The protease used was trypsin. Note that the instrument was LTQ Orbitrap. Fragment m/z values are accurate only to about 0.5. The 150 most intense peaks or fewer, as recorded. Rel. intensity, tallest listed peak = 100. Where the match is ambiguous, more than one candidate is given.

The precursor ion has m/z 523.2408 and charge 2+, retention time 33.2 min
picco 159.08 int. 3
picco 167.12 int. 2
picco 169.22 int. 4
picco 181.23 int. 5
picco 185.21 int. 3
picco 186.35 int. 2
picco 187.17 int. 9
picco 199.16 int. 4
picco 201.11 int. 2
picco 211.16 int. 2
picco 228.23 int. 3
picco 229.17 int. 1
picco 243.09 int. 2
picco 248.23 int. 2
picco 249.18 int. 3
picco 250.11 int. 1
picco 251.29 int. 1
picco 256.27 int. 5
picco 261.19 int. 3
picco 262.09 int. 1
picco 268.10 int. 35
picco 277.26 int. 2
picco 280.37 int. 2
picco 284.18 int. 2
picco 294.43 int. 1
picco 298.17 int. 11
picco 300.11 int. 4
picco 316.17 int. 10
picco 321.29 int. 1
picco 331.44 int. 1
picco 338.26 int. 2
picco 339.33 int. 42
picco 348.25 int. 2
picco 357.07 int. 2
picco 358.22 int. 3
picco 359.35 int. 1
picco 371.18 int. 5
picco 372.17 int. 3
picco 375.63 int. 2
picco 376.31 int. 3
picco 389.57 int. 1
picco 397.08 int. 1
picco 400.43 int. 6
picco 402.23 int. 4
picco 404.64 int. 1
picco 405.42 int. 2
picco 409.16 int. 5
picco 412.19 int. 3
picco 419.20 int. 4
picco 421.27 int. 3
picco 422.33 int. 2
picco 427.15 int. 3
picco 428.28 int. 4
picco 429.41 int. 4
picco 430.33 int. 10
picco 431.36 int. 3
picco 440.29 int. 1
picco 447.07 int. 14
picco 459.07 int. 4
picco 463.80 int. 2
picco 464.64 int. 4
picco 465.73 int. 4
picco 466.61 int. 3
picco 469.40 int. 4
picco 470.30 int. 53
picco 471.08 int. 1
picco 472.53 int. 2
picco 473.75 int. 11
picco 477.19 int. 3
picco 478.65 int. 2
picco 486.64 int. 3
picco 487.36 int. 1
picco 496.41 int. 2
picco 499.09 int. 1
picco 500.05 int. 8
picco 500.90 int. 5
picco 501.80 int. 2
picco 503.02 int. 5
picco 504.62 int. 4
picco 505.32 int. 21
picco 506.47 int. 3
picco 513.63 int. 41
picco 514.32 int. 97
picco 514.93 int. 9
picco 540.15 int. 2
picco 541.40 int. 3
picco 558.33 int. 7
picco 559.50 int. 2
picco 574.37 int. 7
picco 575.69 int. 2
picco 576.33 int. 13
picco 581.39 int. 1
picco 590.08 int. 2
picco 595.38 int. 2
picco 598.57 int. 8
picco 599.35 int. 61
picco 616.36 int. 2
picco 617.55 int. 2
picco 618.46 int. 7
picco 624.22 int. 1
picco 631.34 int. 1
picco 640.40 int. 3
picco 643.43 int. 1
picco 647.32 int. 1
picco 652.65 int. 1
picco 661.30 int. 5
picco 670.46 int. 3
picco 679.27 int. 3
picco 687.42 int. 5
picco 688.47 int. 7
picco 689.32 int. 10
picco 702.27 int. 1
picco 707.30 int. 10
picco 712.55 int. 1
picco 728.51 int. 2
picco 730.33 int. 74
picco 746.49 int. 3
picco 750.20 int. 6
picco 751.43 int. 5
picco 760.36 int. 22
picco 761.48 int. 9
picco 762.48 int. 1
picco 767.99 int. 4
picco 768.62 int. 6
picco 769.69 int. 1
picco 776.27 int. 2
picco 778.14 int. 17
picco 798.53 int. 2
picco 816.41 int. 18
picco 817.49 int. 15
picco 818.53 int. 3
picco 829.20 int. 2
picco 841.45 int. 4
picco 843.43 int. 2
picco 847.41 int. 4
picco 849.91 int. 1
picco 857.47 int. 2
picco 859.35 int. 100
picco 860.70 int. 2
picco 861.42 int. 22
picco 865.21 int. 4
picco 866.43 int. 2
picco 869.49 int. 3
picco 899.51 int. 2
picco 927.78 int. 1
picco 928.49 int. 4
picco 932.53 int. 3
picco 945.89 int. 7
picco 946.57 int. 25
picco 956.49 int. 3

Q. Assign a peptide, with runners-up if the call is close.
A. VSEMEMASR(+6), probability 99%

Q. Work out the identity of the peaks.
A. 159.08 a2, 181.23 y1, 187.17 b2, 268.10 y2, 298.17 b3-H2O, 316.17 b3, 339.33 y3, 430.33 y7²⁺, 447.07 b4, 470.30 y4, 473.75 y8²⁺, 514.32 prec-H2O²⁺, 558.33 b5-H2O, 559.50 b5-H2O M+1, 576.33 b5, 599.35 y5, 689.32 b6-H2O, 707.30 b6, 730.33 y6, 760.36 b7-H2O, 761.48 b7-H2O M+1, 778.14 b7, 847.41 b8-H2O, 859.35 y7, 946.57 y8

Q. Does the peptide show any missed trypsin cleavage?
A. Zero missed sites.

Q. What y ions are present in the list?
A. y1, y2, y3, y4, y5, y6, y7 and y8.

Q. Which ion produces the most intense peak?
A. The ion observed at m/z 859.35 is y7. It represents the last 7 residues (EMEMASR), charge 1+.

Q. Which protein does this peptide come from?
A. Fibulin-2 (Fbln2, P37889), residues 567 to 575.